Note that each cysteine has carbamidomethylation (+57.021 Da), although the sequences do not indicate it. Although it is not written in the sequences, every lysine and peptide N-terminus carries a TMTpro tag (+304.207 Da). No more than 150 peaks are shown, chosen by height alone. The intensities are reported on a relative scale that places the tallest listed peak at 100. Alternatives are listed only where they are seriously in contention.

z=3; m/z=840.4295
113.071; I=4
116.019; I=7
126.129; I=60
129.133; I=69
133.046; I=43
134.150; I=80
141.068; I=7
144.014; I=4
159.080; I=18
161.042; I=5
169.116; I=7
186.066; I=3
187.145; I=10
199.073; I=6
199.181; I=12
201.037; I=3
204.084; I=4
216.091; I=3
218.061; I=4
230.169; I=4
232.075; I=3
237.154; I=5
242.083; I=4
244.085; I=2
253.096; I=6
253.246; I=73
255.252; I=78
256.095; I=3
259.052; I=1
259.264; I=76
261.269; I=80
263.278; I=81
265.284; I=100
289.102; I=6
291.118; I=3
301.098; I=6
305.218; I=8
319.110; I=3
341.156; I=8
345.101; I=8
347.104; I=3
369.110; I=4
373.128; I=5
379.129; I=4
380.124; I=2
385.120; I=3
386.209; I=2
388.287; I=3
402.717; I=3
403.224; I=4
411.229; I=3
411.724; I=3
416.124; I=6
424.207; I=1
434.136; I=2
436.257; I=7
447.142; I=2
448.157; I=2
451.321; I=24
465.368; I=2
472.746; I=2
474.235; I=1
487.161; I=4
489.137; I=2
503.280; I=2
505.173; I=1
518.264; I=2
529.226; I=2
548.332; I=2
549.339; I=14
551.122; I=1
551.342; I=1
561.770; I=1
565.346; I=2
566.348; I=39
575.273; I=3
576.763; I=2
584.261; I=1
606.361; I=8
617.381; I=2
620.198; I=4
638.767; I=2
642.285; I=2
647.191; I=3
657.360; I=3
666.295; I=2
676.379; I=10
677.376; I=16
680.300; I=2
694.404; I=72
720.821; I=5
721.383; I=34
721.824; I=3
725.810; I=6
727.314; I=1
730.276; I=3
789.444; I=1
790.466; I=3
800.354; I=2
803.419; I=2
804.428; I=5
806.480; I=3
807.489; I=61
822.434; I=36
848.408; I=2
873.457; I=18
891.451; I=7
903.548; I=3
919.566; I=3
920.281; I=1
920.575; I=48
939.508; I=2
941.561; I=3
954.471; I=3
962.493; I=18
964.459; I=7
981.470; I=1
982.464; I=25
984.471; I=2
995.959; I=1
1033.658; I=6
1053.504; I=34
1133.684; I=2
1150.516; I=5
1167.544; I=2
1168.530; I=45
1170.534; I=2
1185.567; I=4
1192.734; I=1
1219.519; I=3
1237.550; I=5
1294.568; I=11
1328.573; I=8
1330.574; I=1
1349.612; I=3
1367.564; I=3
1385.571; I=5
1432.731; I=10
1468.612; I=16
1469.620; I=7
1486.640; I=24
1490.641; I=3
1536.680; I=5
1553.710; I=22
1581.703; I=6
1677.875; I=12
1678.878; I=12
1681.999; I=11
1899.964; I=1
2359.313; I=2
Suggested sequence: MLGDTCADCGTILLQDK, probability 99%
Elemental formula: C93[13C]14H181N23[15N]4O35S3 | Monoisotopic mass: 2518.2727 Da | Precursor mass error: -2.4 ppm | Matched intensity: 45% | Protein match: Protein ZNRD2 (Znrd2, G3IGT5) | Taxon: Cricetulus griseus | Precursor neutral mass: 2518.267 Da | Stretches of unproven order: none
Peak identities: tag reporter = 134.150 | y3 = 694.404 | tag reporter = 129.133 | y4 = 807.489 | tag reporter = 126.129 | y5 = 920.575 | b8 = 1168.530 | y2 = 566.348 | b5 = 822.434 | b7 = 1053.504 | b4 = 721.383 | b6 = 982.464 | b11 = 1486.640 | y1 = 451.321 | b11-18 = 1468.612 | y3-17 = 677.376 | b2 = 549.339 | y9^2 = 676.379 | b9 = 1328.573 | b3 = 606.361 | b11-18 13C = 1469.620 | b1 = 436.257 | y13-17^2 = 891.451 | b6-18 = 964.459 | internal-CGT-18 = 301.098 | b12-18 = 1581.703 | y6 = 1033.658 | b10 = 1385.571 | b8-18 = 1150.516 | b5-18 = 804.428 | internal-CGT = 319.110 | y5-17 = 903.548 | a6 = 954.471 | internal-CAD = 347.104 | y4-17 = 790.466 | b10-18 = 1367.564 | y2-18 = 548.332 | internal-GDTC = 434.136

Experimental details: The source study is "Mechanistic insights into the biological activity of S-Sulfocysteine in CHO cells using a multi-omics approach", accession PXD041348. Taxon: Cricetulus griseus. Recorded for this sample: run type: fraction series; strain: CHO-K1 GS; material: cells; extract: tryptic peptides, high pH reversed-phase fraction; fraction: fraction 3. Cleavage enzyme: trypsin. These spectra were measured on timsTOF Pro.